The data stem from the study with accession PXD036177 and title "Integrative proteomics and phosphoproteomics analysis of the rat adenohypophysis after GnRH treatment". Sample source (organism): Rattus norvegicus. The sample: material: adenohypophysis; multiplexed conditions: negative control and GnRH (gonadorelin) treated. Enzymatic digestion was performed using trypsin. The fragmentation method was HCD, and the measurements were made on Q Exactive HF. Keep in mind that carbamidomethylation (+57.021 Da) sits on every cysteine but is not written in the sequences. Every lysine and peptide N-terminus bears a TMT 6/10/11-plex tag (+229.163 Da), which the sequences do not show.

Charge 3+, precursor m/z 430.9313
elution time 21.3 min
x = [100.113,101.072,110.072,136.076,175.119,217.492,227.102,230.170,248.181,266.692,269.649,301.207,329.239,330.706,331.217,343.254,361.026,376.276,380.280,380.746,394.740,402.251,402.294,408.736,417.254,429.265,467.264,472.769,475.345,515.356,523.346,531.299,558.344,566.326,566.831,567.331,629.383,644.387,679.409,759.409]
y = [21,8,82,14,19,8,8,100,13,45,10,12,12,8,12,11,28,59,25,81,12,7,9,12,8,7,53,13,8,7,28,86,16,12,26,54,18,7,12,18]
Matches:
1. VSDLDRK	almost certain
Elemental formula: C50[13C]8H101N13[15N]2O17
Error: +0.9 ppm
Explained intensity: 43%
Peak identities:
- y1+, 376.276
- y2++, 266.692
- y4++, 380.746
- b1+, 329.239
- b3+, 531.299
- b4+, 644.387
- b5+, 759.409
- y2-NH3+, 515.356
- y6-H2O++, 472.769
- whole tag, 230.170